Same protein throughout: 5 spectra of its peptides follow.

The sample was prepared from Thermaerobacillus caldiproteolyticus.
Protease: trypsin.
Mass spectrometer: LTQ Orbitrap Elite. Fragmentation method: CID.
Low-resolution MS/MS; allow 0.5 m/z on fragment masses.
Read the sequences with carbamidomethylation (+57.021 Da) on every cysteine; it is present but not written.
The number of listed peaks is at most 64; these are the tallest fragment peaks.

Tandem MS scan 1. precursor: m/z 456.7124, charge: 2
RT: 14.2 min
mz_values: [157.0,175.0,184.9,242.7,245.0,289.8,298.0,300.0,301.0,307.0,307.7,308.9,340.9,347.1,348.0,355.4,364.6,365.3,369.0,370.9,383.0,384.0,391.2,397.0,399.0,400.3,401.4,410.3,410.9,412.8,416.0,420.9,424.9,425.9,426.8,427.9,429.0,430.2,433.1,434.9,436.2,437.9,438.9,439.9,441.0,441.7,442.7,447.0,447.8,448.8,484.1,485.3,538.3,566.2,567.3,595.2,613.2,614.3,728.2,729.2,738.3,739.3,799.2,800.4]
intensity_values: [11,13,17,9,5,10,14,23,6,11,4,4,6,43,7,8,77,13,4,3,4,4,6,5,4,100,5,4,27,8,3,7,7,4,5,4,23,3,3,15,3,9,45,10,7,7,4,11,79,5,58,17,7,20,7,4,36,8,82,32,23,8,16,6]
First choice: LADEHGDR (high)
Marked peaks:
a2 or y1-H2O	157.0
y1	175.0
b2	184.9
y4++	242.7
y5-H2O++	298.0
b3	300.0
y5++	307.0
y3	347.1
y6++	364.6
y7++	400.3
b4	429.0
b4 isotope	430.2
precursor-H2O++	447.8
y4	484.1
y4 isotope	485.3
b5	566.2
b5 isotope	567.3
y5	613.2
y5 isotope	614.3
y6	728.2
y6 isotope	729.2
b7	738.3
b7 isotope	739.3
y7	799.2
y7 isotope	800.4

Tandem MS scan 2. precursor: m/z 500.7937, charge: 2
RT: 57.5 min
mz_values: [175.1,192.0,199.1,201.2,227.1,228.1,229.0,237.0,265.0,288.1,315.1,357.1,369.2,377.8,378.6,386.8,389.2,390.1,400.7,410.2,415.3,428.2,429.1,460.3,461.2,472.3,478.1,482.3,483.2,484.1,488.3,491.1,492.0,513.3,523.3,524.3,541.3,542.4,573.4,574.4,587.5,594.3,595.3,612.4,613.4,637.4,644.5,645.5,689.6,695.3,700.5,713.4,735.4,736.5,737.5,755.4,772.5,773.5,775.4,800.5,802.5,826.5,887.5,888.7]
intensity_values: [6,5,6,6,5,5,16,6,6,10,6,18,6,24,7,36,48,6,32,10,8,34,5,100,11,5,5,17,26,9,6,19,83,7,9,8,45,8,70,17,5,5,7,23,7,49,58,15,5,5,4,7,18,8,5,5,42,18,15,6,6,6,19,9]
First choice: IDQALATLR (high)
Marked peaks:
y1	175.1
a2	201.2
b2	229.0
y2	288.1
b3	357.1
y7-H2O++	377.8
y7++	386.8
y3	389.2
y3 isotope	390.1
b4-H2O	410.2
b4	428.2
b4 isotope	429.1
y4	460.3
y4 isotope	461.2
precursor-H2O++	492.0
a5	513.3
b5-H2O	523.3
b5	541.3
b5 isotope	542.4
y5	573.4
y5 isotope	574.4
b6-H2O	594.3
b6-NH3	595.3
b6	612.4
b6 isotope	613.4
y6	644.5
y6 isotope	645.5
b7-H2O	695.3
b7	713.4
y7-NH3	755.4
y7	772.5
y7 isotope	773.5
b8	826.5
y8	887.5
y8 isotope	888.7

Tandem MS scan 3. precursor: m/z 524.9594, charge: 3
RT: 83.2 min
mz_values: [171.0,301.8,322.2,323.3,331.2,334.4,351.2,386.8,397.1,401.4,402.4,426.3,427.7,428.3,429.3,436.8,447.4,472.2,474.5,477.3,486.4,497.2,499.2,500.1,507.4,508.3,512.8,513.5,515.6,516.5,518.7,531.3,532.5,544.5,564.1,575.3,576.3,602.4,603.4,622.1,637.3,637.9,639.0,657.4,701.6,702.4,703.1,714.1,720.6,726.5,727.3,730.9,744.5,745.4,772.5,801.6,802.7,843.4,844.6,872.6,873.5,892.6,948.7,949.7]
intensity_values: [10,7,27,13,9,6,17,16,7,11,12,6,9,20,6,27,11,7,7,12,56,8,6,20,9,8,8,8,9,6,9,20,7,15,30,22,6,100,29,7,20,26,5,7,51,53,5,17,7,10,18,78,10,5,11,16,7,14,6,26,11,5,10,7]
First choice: KLGEFPEAVAEAALK (high)
Marked peaks:
y6++	301.8
y3	331.2
y7++	351.2
y8++	386.8
b7++	401.4
y4	402.4
b4	428.3
b4 isotope	429.3
b8++	436.8
b9-H2O++	477.3
b9++	486.4
y10++	500.1
b10-H2O++	512.8
y5	531.3
y5 isotope	532.5
b5	575.3
b5 isotope	576.3
y6	602.4
y6 isotope	603.4
b12++	622.1
y12++	637.9
y7	701.6
b14++ or y14-H2O++	714.1
y8	772.5
b7	801.6
b7 isotope	802.7
b8	872.6
b8 isotope	873.5

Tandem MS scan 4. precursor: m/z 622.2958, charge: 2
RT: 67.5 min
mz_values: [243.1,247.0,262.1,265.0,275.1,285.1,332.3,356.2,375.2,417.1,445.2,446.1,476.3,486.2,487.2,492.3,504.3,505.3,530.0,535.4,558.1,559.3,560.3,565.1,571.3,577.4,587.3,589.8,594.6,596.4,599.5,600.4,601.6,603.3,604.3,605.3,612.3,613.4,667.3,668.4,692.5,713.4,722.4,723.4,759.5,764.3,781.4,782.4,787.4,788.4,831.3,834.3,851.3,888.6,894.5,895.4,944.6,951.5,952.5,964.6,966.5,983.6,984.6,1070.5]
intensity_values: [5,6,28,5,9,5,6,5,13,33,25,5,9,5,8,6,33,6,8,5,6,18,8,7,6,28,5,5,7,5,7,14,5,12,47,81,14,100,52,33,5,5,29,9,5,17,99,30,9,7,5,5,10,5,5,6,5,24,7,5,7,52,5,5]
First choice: EYGLNYELDK (high)
Marked peaks:
y2	262.1
a2	265.0
b2-H2O	275.1
b3-H2O	332.3
y3	375.2
b4-H2O	445.2
y8++	476.3
y4-NH3	487.2
y4	504.3
y4 isotope	505.3
b5-H2O	559.3
b5	577.4
precursor-H2O++	613.4
y5	667.3
b6-H2O	722.4
b6-H2O isotope	723.4
y6-NH3	764.3
y6	781.4
y6 isotope	782.4
b7-H2O	851.3
y7	894.5
y8	951.5
y8 isotope	952.5

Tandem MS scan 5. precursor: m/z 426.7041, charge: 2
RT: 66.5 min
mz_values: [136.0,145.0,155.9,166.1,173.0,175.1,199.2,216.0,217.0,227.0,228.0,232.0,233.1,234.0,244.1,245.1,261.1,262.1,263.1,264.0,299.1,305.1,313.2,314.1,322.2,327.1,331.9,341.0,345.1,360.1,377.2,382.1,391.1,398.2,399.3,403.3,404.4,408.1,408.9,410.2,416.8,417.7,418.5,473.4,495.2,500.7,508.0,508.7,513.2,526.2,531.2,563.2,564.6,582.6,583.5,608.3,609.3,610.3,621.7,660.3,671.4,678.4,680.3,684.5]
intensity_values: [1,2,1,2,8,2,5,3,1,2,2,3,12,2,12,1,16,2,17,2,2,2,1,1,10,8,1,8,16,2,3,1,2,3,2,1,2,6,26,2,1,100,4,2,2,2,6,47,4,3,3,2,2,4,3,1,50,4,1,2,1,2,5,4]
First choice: DGATWFR (high)
Marked peaks:
b2	173.0
y1	175.1
a3	216.0
b3	244.1
y2	322.2
b4-H2O	327.1
y5++	341.0
b4	345.1
precursor-H2O++	417.7
b5-H2O	513.2
b5	531.2
y4	609.3
y4 isotope	610.3
y5	680.3

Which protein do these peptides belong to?
Arginine--tRNA ligase (argS, A0A7W0BZG5).

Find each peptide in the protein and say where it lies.
LADEHGDR (214-221), EYGLNYELDK (236-245), IDQALATLR (272-280), DGATWFR (289-295), KLGEFPEAVAEAALK (478-492).

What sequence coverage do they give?
The peptides cover 49 of the 556 residues, i.e. 9%.